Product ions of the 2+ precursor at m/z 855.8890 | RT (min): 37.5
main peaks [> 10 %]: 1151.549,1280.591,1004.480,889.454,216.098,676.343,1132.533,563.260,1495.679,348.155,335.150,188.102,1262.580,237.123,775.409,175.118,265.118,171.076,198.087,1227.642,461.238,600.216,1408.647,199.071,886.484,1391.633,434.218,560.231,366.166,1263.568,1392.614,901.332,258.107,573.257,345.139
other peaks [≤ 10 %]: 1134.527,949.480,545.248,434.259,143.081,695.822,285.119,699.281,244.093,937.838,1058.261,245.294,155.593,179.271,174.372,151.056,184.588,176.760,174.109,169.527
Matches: {"NTSQEFDNVIEVC[Carbamidomethyl]R": "secure"}
Chemical formula: C70H111N21O27S | Monoisotopic mass: 1709.7679 Da | Bond coverage: 12 of 13 | From protein: Nucleotide modification associated domain-containing protein (Fjoh_3498, A5FE56) | Taxon: Flavobacterium johnsoniae | Precursor neutral mass: 1709.763 Da | Stretches of unproven order: N1-T2
Annotated peaks: [(175.118, "y1+"), (335.150, "y2+"), (434.218, "y3+"), (563.260, "y4+"), (676.343, "y5+"), (775.409, "y6+"), (889.454, "y7+"), (1004.480, "y8+"), (1151.549, "y9+"), (1280.591, "y10+"), (1408.647, "y11+"), (1495.679, "y12+"), (216.098, "b2+"), (560.231, "b5+"), (545.248, "y4-H2O+"), (1134.527, "y9-NH3+"), (1262.580, "y10-H2O+"), (1263.568, "y10-NH3+"), (1391.633, "y11-NH3+"), (695.822, "y11-H2O++"), (198.087, "b2-H2O+"), (199.071, "b2-NH3+"), (285.119, "b3-H2O+"), (188.102, "a2+"), (258.107, "int(QE)"), (345.139, "int(SQE)")]

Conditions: Origin (species): Flavobacterium johnsoniae UW101. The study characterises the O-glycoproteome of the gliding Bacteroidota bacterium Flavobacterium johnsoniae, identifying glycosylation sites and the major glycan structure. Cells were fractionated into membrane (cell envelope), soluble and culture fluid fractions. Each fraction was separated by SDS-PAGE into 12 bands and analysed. Recorded for this sample: strain: UW101; extract: SDS-PAGE gel bands, trypsin digest. Cleaved with trypsin. Instrument | Orbitrap Fusion Lumos.